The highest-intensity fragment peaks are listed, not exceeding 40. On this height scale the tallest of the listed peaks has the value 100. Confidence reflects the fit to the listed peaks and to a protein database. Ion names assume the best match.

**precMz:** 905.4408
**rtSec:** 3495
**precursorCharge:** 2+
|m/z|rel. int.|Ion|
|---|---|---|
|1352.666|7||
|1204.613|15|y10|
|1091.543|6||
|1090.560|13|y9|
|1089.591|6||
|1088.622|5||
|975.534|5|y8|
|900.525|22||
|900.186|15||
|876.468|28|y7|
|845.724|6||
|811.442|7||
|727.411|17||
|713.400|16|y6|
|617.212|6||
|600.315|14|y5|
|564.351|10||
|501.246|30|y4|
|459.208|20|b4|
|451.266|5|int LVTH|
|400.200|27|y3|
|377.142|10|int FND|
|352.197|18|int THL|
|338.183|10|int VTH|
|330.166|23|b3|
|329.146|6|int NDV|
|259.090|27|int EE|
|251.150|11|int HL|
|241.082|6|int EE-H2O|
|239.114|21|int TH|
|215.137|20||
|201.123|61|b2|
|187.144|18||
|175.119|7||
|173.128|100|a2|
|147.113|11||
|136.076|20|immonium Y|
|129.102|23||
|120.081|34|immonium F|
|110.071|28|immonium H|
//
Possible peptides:
1. SLEEFNDVYLVTHLM, 0.99
Elemental formula: C82H124N18O26S | Theoretical neutral mass: 1808.8655 Da | Precursor error: +0.9 ppm | Cleavages seen: 11 of 14

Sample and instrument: In terms of species, the sample is from Homo sapiens. The experiment used HCD for fragmentation.